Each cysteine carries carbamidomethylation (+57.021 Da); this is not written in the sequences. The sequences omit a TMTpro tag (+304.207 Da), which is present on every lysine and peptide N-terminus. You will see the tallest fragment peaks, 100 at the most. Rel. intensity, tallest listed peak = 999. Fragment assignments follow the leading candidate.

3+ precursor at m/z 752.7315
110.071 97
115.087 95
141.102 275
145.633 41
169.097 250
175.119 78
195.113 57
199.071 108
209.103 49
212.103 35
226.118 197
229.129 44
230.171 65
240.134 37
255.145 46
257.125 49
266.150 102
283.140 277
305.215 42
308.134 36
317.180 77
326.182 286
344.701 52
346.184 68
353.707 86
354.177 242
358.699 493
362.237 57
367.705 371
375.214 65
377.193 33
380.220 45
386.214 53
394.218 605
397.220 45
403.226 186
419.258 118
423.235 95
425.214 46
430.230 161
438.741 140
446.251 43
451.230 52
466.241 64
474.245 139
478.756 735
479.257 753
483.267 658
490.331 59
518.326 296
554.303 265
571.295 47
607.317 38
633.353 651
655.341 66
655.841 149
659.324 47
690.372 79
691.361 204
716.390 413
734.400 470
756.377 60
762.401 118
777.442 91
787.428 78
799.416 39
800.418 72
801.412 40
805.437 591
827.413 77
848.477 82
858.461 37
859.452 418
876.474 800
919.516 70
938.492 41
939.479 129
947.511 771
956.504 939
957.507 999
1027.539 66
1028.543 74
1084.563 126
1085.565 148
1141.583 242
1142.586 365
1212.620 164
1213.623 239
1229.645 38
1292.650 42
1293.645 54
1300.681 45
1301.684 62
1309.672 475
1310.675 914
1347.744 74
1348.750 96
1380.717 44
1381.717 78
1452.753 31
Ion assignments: 175.119 [y1]; 386.214 [y4]; 483.267 [y5]; 554.303 [y6]; 691.361 [y7]; 346.184 [y7++]; 762.401 [y8]; 859.452 [y9]; 430.230 [y9++]; 956.504 [y10]; 478.756 [y10++]; 1027.539 [y11]; 1084.563 [y12]; 1141.583 [y13]; 571.295 [y13++]; 1212.620 [y14]; 1309.672 [y15]; 655.341 [y15++]; 1380.717 [y16]; 362.237 [b1]; 419.258 [b2]; 518.326 [b3]; 633.353 [b4]; 734.400 [b5]; 805.437 [b6]; 876.474 [b7]; 947.511 [b8]; 1229.645 [b12]; 1300.681 [b13]; 466.241 [y5-NH3]; 939.479 [y10-NH3]; 1292.650 [y15-NH3]; 716.390 [b5-H2O]; 787.428 [b6-H2O]; 858.461 [b7-H2O]; 490.331 [a3]; 777.442 [a6]; 848.477 [a7]; 919.516 [a8]; 141.102 [internal AP-CO]; 169.097 [internal AP]; 195.113 [internal PP]; 209.103 [internal AH]; 212.103 [internal GPG]; 226.118 [internal PAG]; 240.134 [internal AAP]; 257.125 [internal AGGA]; 266.150 [internal APP]; 283.140 [internal PAGG]; 354.177 [internal PAGGA]; 377.193 [internal PAHA]; 451.230 [internal PAGGAP]; 474.245 [internal PPAHA]; 110.071 [immonium H]; 305.215 [tag ion]; 479.257 [y10++ isotope]; 957.507 [y10 isotope]; 1028.543 [y11 isotope]; 1085.565 [y12 isotope]; 1213.623 [y14 isotope]; 1293.645 [y15-NH3 isotope]; 1301.684 [b13 isotope]
Peptide: GGVDTAAAPAGGAPPAHAPGPGR
Match confidence: very strong
Calculated monoisotopic mass: 2255.1732 Da
Error: -0.2 ppm
Matched intensity: 73%
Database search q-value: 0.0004
Source protein: EKC/KEOPS complex subunit LAGE3 (LAGE3, Q14657)
Location: 25-47
Residues the ladder does not order: G20-G22

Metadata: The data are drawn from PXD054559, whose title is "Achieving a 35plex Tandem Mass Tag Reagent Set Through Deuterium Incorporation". Material from Homo sapiens was analysed. Experimental condition: material: cells. Protease for the digest: trypsin. Spectra were acquired by HCD fragmentation.